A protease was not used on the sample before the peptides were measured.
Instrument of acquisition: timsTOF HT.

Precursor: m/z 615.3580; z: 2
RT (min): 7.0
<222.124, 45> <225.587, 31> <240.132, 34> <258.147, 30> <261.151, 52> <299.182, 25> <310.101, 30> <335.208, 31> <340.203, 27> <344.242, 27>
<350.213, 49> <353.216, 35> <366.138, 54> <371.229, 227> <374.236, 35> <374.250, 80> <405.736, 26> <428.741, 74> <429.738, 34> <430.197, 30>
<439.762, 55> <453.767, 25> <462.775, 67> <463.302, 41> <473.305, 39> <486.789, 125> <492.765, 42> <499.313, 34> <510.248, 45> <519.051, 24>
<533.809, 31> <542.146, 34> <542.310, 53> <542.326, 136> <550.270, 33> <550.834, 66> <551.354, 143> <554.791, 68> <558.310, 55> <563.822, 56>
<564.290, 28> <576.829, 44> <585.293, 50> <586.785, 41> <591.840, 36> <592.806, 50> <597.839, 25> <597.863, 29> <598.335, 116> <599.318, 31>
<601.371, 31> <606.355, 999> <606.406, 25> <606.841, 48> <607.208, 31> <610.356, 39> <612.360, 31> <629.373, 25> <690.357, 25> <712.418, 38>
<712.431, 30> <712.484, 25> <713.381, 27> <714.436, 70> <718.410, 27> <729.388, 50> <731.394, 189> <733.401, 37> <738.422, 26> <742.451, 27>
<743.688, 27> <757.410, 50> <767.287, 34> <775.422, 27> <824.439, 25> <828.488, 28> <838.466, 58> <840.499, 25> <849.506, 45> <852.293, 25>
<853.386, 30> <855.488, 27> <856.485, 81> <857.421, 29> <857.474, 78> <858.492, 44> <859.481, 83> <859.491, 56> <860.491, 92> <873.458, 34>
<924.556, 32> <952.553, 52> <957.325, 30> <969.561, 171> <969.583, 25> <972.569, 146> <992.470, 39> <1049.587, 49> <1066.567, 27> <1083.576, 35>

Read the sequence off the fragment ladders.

Precursor m/z 615.3580 at 2+ works out to 1228.701 Da neutral mass.

Take water plus a proton (19.018) as the start and read the y series from the C-terminus:
y2 261.151: +242.133 = possibly E + L/I, or K + N
y3 374.236: +113.085 = L/I
y4 473.305: +99.069 = V
y6 731.394: +258.089 = maybe E + E
y7 859.491: +128.097 = K
y8 972.569: +113.078 = L/I
The last y ion falls 257.14 short of MH+, which corresponds to possibly E + K, or R + T

b-ion series, N-terminus onward, starting at 1.007 (a proton):
b2 258.147: +257.140 = possibly E + K, or R + T
b3 371.229: +113.082 = L/I
b ion 757.410: +386.181 = residues left unassigned
b ion 856.485: +99.075 = V
b ion 969.561: +113.076 = L/I
From the last b ion to the whole peptide (MH+, less water): 242.14 = possibly E + L/I, or K + N

Result: <gap 257.140>LK<gap 258.089>VL<gap 242.133>, incomplete where a mass is shown. L is written for L/I.

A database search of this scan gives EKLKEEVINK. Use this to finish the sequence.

EK accounts for the 257.140 gap (calc. 257.138).
EE accounts for the 258.089 gap (calc. 258.085).
NK accounts for the 242.133 gap (calc. 242.138).
Peptide mass: 1228.703 Da (calculated).

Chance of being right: 99%
Assignments:
240.132 b2-H2O
258.147 b2
261.151 y2
353.216 b3-H2O
371.229 b3
374.236 y3
428.741 b7++
473.305 y4
486.789 y8++
542.310 b9++
542.326 y9-NH3++
550.834 y9++
606.355 precursor-H2O++
606.841 precursor-NH3++
610.356 b5-H2O
713.381 y6-H2O
731.394 y6
757.410 b6
828.488 a7
838.466 b7-H2O
856.485 b7
859.491 y7
952.553 b8-NH3
969.561 b8
972.569 y8
1066.567 b9-NH3